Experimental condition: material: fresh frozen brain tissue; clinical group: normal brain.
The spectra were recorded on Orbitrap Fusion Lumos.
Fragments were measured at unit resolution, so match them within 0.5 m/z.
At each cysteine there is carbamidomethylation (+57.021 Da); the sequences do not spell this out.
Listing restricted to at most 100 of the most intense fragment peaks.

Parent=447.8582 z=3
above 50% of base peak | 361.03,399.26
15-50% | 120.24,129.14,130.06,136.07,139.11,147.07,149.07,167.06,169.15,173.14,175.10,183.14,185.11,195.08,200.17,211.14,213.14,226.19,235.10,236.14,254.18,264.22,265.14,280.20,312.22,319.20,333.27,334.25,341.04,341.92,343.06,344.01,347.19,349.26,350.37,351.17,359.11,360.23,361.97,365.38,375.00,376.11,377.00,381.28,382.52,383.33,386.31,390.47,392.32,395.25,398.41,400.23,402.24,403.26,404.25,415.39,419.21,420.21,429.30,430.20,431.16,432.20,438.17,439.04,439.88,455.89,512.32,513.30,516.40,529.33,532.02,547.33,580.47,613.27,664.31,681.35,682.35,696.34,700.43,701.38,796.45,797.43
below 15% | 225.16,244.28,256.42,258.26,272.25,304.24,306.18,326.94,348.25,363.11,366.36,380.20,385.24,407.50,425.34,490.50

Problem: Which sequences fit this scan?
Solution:
1. S[Phospho]PS[Phospho]PISTLSHR | probable, 95%

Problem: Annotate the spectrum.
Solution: b2-H3PO4 at 167.06, y1 at 175.10, b2 at 265.14, y2 at 312.22, b6 2+ at 365.38, y3-H2O at 381.28, y3 at 399.26, y3 13C at 400.23, y7 2+ at 407.50, b3 at 432.20, y8 2+ at 455.89, y4 at 512.32, y4 13C at 513.30, y6 at 700.43, y6 13C at 701.38

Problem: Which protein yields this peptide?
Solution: Metabotropic glutamate receptor 5 (GRM5, P41594), residues 1018 to 1028.

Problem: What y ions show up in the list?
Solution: y1, y2, y3, y4, y6, y7 and y8.

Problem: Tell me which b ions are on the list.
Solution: b2, b3 and b6.